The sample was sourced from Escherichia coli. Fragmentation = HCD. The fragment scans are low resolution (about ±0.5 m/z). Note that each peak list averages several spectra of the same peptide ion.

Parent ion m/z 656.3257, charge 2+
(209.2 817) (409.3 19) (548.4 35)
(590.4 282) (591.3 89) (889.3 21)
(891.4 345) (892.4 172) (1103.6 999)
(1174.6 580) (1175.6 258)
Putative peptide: HALVEGDWQTR
Match probability: 90%
Modifications: none; Chemical formula: C57H86N18O18; Matched intensity: 98%; Order taken from the database: L3-V4, E5-D7, W8-R11
Peak labels: 209.2 b(2), 590.4 y(4), 591.3 y(4) isotope, 891.4 y(7), 892.4 y(7) isotope, 1103.6 y(9), 1174.6 y(10), 1175.6 y(10) isotope